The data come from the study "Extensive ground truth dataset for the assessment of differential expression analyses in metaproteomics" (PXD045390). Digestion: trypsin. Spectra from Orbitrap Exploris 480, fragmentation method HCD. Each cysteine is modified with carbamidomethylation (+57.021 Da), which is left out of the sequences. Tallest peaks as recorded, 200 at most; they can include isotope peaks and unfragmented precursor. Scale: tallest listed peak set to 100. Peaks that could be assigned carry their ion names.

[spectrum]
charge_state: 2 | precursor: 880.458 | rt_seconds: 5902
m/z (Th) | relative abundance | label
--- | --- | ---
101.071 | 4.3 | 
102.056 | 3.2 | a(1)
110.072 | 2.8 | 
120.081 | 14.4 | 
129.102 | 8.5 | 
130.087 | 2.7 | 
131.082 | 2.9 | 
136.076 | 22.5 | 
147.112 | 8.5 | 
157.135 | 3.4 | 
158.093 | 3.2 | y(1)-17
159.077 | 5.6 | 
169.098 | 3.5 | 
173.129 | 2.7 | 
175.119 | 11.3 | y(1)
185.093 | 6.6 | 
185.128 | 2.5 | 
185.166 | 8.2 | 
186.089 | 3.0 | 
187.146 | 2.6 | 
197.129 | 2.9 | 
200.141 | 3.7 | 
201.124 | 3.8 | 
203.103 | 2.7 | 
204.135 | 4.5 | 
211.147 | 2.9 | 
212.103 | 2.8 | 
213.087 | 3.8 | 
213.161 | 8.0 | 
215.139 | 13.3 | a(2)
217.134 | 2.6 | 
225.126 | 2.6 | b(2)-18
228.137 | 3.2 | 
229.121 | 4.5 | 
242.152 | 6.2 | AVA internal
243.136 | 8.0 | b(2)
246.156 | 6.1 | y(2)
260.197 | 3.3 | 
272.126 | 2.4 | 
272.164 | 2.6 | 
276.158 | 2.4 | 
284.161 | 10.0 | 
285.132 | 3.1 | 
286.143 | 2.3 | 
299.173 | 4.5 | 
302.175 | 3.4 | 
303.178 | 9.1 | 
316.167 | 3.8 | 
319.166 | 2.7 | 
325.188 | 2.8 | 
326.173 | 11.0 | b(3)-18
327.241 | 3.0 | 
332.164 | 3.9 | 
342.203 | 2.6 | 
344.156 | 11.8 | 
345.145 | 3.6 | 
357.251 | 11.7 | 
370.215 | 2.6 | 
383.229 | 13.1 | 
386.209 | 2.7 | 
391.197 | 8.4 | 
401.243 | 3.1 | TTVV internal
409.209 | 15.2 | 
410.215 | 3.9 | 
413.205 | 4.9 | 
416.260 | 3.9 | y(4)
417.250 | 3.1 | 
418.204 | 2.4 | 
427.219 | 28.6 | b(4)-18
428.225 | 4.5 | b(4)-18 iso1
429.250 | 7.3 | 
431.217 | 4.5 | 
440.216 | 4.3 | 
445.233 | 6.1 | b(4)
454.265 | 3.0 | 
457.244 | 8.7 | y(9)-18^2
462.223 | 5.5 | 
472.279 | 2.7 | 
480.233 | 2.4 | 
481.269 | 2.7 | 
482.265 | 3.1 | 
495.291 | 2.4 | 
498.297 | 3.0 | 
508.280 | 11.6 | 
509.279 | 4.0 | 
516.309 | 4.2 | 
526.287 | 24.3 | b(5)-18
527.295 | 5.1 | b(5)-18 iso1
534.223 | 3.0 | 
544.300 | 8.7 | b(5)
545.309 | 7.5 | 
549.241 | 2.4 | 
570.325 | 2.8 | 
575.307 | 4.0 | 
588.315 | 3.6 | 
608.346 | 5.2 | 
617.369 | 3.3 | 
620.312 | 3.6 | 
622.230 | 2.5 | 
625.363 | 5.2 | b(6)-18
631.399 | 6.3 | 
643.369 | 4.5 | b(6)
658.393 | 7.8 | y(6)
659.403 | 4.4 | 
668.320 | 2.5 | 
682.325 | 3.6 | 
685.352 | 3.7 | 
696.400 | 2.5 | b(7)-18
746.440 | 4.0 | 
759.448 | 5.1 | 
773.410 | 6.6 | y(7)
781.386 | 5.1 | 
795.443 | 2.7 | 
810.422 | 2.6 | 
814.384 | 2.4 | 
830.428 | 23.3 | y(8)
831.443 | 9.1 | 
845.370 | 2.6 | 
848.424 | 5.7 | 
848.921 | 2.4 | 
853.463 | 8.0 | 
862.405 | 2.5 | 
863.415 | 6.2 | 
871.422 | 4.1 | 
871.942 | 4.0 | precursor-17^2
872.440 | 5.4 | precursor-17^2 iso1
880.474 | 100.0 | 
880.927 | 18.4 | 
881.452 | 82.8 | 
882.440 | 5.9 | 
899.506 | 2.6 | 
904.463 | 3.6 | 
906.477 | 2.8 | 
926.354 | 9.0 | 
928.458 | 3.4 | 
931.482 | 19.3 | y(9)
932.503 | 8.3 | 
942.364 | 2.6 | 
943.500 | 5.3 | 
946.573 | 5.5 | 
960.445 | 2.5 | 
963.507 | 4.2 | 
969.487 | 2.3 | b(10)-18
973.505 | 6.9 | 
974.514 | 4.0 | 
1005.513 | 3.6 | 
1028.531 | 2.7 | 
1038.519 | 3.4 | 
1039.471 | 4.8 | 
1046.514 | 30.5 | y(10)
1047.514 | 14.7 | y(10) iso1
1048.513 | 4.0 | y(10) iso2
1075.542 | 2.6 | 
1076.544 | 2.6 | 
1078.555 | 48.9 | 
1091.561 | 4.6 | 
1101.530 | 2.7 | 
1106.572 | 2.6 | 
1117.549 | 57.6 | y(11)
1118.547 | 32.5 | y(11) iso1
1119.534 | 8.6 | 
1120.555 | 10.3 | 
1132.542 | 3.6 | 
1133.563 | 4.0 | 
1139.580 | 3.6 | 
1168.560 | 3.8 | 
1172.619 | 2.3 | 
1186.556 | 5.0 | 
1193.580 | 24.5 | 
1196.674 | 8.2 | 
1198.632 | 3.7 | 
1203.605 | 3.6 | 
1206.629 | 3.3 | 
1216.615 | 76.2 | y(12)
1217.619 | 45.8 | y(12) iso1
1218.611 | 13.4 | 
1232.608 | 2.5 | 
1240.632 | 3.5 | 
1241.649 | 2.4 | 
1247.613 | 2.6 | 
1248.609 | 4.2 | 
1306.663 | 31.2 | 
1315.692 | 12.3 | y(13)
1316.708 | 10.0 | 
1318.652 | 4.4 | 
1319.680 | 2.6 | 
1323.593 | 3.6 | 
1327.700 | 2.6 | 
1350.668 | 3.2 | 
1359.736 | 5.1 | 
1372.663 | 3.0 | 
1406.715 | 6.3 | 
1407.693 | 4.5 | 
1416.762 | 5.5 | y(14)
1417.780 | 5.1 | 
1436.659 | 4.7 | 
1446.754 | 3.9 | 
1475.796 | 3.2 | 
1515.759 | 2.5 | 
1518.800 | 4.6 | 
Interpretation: EITTVVADTGDIEAVAR
Match confidence: confident, 99%
Lower-ranked matches: none
Molecular formula: C74H126N20O29
Intensity explained: 33%
Cleavages seen: 13 of 16
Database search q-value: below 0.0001
Precursor neutral mass: 1758.901 Da
Residues the ladder does not order: E1-I2, I12-E13, A14-V15